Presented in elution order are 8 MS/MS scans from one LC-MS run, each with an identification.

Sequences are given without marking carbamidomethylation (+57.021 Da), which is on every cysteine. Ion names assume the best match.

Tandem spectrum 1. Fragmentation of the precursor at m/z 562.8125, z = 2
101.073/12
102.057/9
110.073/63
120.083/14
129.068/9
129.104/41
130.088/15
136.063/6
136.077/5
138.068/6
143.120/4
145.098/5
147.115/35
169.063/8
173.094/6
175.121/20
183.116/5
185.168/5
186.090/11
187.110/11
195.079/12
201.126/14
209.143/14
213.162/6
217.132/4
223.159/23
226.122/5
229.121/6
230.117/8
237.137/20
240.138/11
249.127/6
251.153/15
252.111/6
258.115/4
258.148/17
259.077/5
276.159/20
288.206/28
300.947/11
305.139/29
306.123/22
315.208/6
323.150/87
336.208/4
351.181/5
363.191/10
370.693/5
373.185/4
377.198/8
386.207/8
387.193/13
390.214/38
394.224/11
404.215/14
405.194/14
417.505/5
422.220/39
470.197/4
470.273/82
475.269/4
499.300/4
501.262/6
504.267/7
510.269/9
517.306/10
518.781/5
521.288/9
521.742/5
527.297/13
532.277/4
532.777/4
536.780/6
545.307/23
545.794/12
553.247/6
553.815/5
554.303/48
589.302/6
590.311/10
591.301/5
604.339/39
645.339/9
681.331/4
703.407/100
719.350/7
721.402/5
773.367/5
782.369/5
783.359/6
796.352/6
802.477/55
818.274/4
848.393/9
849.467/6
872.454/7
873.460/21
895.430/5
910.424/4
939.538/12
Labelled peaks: 147.115 is y1+ +K, 276.159 is y2+ +E, 404.215 is y3+ +Q, 517.306 is y4+ +L, 604.339 is y5+ +S, 703.407 is y6+ +V, 802.477 is y7+ +V, 939.538 is y8+ +H, 470.273 is y8++, 527.297 is y9++ +N, 186.090 is b2+ +AN, 323.150 is b3+ +H, 422.220 is b4+ +V, 521.288 is b5+ +V, 721.402 is b7+ +SL, 849.467 is b8+ +Q, 129.104 is y1-H2O+, 130.088 is y1-NH3+, 258.148 is y2-H2O+, 386.207 is y3-H2O+, 387.193 is y3-NH3+, 518.781 is y9-NH3++, 169.063 is b2-NH3+, 305.139 is b3-H2O+, 306.123 is b3-NH3+, 405.194 is b4-NH3+, 504.267 is b5-NH3+, 590.311 is b6-H2O+, 591.301 is b6-NH3+, 394.224 is a4+, 554.303 is prec-NH3++, 183.116 is internal-SL-H2O, 187.110 is internal-VS, 201.126 is internal-SL, 209.143 is internal-HV-CO, 237.137 is internal-HV, 252.111 is internal-NH, 336.208 is internal-HVV, 351.181 is internal-NHV, 101.073 is imm Q, 102.057 is imm E, 110.073 is imm H
Proposed peptides: {"ANHVVSLQEK": "99%"}

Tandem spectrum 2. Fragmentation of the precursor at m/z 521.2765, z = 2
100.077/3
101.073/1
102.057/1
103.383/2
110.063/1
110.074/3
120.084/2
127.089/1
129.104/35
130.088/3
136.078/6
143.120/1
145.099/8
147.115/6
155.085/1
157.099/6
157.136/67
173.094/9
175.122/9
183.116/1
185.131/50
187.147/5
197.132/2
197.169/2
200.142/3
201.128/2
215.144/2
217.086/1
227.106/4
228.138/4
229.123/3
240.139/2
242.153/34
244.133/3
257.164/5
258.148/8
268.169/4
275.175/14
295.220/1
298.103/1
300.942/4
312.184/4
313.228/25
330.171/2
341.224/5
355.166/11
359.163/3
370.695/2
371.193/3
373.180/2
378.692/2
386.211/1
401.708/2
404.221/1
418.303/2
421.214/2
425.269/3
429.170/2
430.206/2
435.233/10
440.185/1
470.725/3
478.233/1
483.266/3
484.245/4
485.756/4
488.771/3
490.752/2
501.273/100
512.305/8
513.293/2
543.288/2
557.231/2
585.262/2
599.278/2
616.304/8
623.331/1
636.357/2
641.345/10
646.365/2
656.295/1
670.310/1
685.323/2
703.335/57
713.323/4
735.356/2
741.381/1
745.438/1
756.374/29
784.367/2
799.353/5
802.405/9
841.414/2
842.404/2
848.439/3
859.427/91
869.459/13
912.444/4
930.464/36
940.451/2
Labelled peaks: 175.122 is y1+ +R, 312.184 is y2+ +H, 425.269 is y3+ +L, 512.305 is y4+ +S, 641.345 is y5+ +E, 756.374 is y6+ +D, 378.692 is y6++, 869.459 is y7+ +I, 435.233 is y7++, 485.756 is y8++ +T, 173.094 is b2+ +AT, 623.331 is y5-H2O+, 155.085 is b2-H2O+, 268.169 is b3-H2O+, 599.278 is b6-H2O+, 145.099 is a2+, 102.057 is imm E, 110.074 is imm H
Proposed peptides: {"ATIDESLHR": "90%"}

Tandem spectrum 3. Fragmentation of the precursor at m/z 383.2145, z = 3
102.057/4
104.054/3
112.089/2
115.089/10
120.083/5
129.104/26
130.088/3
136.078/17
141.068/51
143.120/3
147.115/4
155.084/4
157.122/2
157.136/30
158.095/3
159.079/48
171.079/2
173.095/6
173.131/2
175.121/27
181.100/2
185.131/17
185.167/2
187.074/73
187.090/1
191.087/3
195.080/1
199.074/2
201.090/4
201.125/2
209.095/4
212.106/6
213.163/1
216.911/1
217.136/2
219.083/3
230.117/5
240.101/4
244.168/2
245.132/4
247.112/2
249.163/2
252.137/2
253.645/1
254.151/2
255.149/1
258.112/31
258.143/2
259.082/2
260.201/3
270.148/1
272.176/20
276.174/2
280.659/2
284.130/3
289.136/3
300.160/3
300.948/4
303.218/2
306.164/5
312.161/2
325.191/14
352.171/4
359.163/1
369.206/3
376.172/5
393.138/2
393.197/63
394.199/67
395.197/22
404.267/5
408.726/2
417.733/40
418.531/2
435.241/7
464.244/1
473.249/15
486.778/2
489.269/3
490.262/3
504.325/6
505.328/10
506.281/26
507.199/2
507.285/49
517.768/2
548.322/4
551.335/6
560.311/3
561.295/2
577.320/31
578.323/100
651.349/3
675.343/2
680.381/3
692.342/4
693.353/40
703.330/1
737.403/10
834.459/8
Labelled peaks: 175.121 is y1+ +R, 303.218 is y2+ +K, 404.267 is y3+ +T, 551.335 is y4+ +F, 276.174 is y4++, 680.381 is y5+ +E, 737.403 is y6+ +G, 369.206 is y6++, 834.459 is y7+ +P, 417.733 is y7++, 185.131 is b2+ +LA, 158.095 is y1-NH3+, 408.726 is y7-H2O++, 473.249 is y8-H2O++, 157.136 is a2+, 102.057 is imm E, 112.089 is imm R-NH3, 120.083 is imm F
Proposed peptides: {"LAEPGEFTKR": "99%"}
Looks chimeric with: ADALSMR (2+), giving 187.074 is b2+, 258.112 is b3+, 306.164 is y2+, 393.197 is y3+, 506.281 is y4+, 577.320 is y5+

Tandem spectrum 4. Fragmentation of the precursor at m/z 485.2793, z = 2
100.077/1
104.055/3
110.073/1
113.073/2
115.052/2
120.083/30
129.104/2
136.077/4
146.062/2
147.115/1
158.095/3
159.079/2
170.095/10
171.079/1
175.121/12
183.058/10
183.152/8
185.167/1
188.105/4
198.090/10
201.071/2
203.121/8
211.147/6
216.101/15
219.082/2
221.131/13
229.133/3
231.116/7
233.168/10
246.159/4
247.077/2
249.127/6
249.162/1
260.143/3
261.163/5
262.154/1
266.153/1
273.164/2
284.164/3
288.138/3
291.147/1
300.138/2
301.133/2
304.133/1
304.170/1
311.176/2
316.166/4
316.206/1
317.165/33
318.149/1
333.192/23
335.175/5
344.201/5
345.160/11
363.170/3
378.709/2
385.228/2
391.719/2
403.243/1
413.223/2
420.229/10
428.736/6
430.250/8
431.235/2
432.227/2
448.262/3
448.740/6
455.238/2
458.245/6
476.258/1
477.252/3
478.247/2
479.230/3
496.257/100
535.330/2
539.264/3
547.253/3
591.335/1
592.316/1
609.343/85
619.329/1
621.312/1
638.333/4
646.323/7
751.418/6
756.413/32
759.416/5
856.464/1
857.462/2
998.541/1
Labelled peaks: 175.121 is y1+ +R, 432.227 is y4+ +AEG, 547.253 is y5+ +D, 646.323 is y6+ +V, 759.416 is y7+ +I, 856.464 is y8+ +P, 428.736 is y8++, 211.147 is b2+ +LP, 158.095 is y1-NH3+, 183.152 is a2+
Proposed peptides: {"LPIVDAEGR": "90%"}
Looks chimeric with: GGTFLYSAR (2+), giving 115.052 is b2+, 216.101 is b3+, 246.159 is y2+, 333.192 is y3+, 363.170 is b4+, 476.258 is b5+, 496.257 is y4+, 609.343 is y5+, 756.413 is y6+, 857.462 is y7+

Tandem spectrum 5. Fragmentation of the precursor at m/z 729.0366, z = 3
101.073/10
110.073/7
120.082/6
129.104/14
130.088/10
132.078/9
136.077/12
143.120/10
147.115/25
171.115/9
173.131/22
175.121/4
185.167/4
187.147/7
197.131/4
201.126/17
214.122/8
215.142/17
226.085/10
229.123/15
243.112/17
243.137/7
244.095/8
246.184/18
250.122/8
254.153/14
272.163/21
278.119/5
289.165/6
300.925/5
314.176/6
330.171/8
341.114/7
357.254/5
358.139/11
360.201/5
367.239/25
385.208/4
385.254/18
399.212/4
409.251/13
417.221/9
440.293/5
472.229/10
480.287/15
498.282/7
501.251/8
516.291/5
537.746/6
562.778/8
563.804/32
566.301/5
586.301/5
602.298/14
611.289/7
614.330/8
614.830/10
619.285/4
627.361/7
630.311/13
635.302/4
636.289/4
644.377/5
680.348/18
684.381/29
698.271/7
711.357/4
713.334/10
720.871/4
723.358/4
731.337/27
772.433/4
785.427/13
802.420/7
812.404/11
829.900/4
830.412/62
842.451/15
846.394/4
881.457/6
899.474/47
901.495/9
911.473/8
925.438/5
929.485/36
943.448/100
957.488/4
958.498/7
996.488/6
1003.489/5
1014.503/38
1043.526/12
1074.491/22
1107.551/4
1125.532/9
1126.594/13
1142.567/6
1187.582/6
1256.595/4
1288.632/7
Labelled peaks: 147.115 is y1+ +K, 246.184 is y2+ +V, 409.251 is y3+ +Y, 480.287 is y4+ +A, 627.361 is y5+ +F, 684.381 is y6+ +G, 785.427 is y7+ +T, 842.451 is y8+ +G, 899.474 is y9+ +G, 1014.503 is y10+ +D, 1142.567 is y11+ +Q, 1256.595 is y12+ +N, 201.126 is b2+ +SI, 501.251 is b4+ +YH, 602.298 is b5+ +T, 731.337 is b6+ +E, 830.412 is b7+ +V, 929.485 is b8+ +V, 1043.526 is b9+ +N, 586.301 is b10++ +Q, 129.104 is y1-H2O+, 130.088 is y1-NH3+, 881.457 is y9-H2O+, 996.488 is y10-H2O+, 1125.532 is y11-NH3+, 562.778 is y11-H2O++, 713.334 is b6-H2O+, 812.404 is b7-H2O+, 911.473 is b8-H2O+, 635.302 is b11-NH3++, 173.131 is a2+, 802.420 is a7+, 901.495 is a8+, 723.358 is prec-NH3+++, 214.122 is internal-VN, 229.123 is internal-EV, 243.112 is internal-NQ, 244.095 is internal-QD, 330.171 is internal-TEV, 358.139 is internal-NQD, 101.073 is imm Q, 110.073 is imm H, 120.082 is imm F, 136.077 is imm Y
Proposed peptides: {"SIYHTEVVNQDGGTGFAYVK": "99%"}
Looks chimeric with: AVTLMPSEGPDDVK (2+), giving 171.115 is b2+, 272.163 is b3+, 516.291 is b5+, 846.394 is y8+, 943.448 is y9+, 1074.491 is y10+, 1187.582 is y11+, 1288.632 is y12+

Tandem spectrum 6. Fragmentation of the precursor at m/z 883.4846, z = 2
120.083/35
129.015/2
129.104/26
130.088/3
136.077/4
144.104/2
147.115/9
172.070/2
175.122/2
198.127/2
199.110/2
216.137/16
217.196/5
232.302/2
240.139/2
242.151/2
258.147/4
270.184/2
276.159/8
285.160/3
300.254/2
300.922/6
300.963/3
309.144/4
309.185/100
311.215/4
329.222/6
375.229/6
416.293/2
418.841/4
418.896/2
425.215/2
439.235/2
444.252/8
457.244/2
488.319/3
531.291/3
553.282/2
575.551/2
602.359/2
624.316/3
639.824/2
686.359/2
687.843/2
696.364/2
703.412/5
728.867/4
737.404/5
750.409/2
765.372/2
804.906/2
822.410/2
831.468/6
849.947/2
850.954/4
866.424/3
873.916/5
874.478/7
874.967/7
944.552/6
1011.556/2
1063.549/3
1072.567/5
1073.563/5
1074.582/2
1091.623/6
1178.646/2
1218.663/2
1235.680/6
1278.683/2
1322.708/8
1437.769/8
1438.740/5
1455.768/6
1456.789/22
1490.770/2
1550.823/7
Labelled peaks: 147.115 is y1+ +K, 276.159 is y2+ +E, 375.229 is y3+ +V, 488.319 is y4+ +L, 602.359 is y5+ +N, 703.412 is y6+ +T, 831.468 is y7+ +Q, 944.552 is y8+ +L, 1091.623 is y9+ +F, 1178.646 is y10+ +S, 1235.680 is y11+ +G, 1322.708 is y12+ +S, 1550.823 is y14+ +LD, 216.137 is b2+ +SK, 329.222 is b3+ +L, 444.252 is b4+ +D, 822.410 is b8+, 1063.549 is b10+ +LQ, 639.824 is b12++ +TN, 696.364 is b13++ +L, 129.104 is y1-H2O+, 130.088 is y1-NH3+, 258.147 is y2-H2O+, 1218.663 is y11-NH3+, 198.127 is b2-H2O+, 199.110 is b2-NH3+, 311.215 is b3-H2O+, 874.478 is prec-H2O++, 874.967 is prec-NH3++, 457.244 is internal-LQTN, 120.083 is imm F
Proposed peptides: {"SKLDSGSFLQTNLVEK": "99%"}

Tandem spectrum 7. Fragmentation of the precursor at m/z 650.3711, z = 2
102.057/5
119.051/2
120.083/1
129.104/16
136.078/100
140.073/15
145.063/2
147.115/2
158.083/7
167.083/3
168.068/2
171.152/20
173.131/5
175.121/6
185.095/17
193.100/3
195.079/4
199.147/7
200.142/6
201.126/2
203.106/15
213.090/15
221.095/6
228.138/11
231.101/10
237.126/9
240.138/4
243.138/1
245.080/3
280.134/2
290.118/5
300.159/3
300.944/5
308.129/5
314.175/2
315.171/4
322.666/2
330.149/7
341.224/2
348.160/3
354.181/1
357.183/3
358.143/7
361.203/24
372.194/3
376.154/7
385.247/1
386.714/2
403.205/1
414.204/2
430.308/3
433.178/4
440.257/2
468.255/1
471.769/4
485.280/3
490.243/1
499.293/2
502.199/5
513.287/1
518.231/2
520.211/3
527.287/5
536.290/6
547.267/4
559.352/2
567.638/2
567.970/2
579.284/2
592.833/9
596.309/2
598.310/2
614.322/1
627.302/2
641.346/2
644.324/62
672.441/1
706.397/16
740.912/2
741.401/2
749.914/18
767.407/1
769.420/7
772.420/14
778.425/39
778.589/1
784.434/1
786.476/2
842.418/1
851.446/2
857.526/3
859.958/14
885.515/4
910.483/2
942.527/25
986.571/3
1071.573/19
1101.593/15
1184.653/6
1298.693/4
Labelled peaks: 147.115 is y1+ +K, 430.308 is y4+ +GLI, 559.352 is y5+ +E, 672.441 is y6+ +L, 786.476 is y7+ +N, 857.526 is y8+ +A, 986.571 is y9+ +E, 1101.593 is y10+ +D, 199.147 is b2+ +VV, 314.175 is b3+ +D, 129.104 is y1-H2O+, 171.152 is a2+, 102.057 is imm E
Proposed peptides: {"VVDEANLEGLIK": "90%"}

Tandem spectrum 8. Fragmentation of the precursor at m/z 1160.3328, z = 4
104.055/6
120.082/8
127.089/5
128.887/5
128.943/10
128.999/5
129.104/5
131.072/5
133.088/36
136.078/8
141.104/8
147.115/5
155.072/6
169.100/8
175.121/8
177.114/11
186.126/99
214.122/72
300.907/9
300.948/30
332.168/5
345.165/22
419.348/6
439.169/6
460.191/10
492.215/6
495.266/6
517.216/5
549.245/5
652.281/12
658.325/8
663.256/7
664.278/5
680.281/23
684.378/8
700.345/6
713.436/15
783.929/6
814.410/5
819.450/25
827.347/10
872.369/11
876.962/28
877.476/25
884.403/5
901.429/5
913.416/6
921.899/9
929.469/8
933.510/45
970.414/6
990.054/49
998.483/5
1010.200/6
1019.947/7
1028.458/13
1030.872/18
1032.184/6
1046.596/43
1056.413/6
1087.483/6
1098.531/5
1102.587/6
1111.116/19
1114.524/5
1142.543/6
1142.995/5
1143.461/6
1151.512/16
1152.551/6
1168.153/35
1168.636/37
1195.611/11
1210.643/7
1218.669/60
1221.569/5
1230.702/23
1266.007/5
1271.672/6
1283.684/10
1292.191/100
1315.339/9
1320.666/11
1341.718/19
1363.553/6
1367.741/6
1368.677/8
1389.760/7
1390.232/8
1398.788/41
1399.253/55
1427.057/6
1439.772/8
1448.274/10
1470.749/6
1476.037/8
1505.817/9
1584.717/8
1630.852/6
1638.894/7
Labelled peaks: 175.121 is y1+ +R, 713.436 is y6+, 1230.702 is y10+, 1367.741 is y11+ +H, 684.378 is y11++, 783.929 is y13++ +QA, 819.450 is y14++ +A, 876.962 is y15++ +D, 933.510 is y16++ +L, 990.054 is y17++ +L, 1046.596 is y18++ +L, 1111.116 is y19++ +E, 1168.153 is y20++ +N, 1218.669 is y21++ +T, 1292.191 is y22++ +F, 1341.718 is y23++ +V, 1448.274 is y25++ +VN, 214.122 is b2+ +NV, 345.165 is b3+ +M, 460.191 is b4+ +D, 517.216 is b5+ +G, 680.281 is b6+ +Y, 827.347 is b7+ +F, 1056.413 is b9+ +DN, 1143.461 is b10+ +S, 1363.553 is b12+ +GY, 872.369 is b15++ +H[+15.9949]LN, 921.899 is b16++ +V, 1028.458 is b18++ +NV, 1102.587 is y19-NH3++, 1283.684 is y22-NH3++, 1389.760 is y24-H2O++, 1390.232 is y24-NH3++, 1439.772 is y25-NH3++, 663.256 is b6-NH3+, 970.414 is b17-NH3++, 1019.947 is b18-NH3++, 186.126 is a2+, 652.281 is a6+, 492.215 is internal-FTNE, 104.055 is imm M, 120.082 is imm F, 136.078 is imm Y
Proposed peptides: {"NVMDGYFDNSGYH[+15.9949]LNVNVFTNELLLDAQAHPEKYPNLTIR": "99%"}

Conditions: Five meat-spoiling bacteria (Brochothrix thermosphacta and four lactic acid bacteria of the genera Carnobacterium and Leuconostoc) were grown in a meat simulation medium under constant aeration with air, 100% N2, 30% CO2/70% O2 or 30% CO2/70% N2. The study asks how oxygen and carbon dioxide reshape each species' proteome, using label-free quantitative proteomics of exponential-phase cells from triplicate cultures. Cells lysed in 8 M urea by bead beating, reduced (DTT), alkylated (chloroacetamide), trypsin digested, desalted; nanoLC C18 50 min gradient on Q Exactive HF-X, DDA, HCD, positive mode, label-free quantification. Conditions of this sample: material: bacterial cells; medium: meat simulation medium; time: exponential growth phase. Cleavage enzyme: trypsin. The instrument in this experiment was Q Exactive HF-X; ions were fragmented by HCD.